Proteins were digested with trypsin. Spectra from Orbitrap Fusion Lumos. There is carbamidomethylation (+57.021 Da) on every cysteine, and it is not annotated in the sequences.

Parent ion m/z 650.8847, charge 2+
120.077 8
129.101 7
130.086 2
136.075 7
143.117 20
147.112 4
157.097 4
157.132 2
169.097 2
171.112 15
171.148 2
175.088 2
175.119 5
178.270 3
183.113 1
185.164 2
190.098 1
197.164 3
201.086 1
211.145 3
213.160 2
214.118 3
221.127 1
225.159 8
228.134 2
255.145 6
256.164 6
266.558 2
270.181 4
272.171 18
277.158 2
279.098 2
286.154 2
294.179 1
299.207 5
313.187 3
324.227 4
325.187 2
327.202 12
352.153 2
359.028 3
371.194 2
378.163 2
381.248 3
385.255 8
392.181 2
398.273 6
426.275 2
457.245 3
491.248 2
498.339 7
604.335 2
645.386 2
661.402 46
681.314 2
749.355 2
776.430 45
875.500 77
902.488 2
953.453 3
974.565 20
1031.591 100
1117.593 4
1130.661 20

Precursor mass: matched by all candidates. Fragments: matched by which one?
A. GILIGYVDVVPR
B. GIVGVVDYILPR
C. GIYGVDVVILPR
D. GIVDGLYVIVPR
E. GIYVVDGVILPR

B, peptide GIVGVVDYILPR. A count of matched b and y ions gives 4 for A, 14 for B, 6 for C, 6 for D and 6 for E.

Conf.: near certain, 99%
Annotated peaks: 1031.591 = y9, 875.500 = y7, 661.402 = y5, 776.430 = y6, 143.117 = a2, 1130.661 = y10, 974.565 = y8, 272.171 = y2, 171.112 = b2, 327.202 = b4, 385.255 = y3, 498.339 = y4, 129.101 = int VG-28, 136.075 = immonium Y, 255.145 = y2-17, 398.273 = a5, 256.164 = int VGV, 175.119 = y1, 299.207 = a4, 270.181 = b3, 324.227 = int ILP, 157.097 = int VG, 211.145 = int LP, 491.248 = int VDYI, 371.194 = int GVVD, 426.275 = b5, 392.181 = int DYI, 185.164 = int IV-28, 213.160 = int IV, 279.098 = int DY, 378.163 = int VDY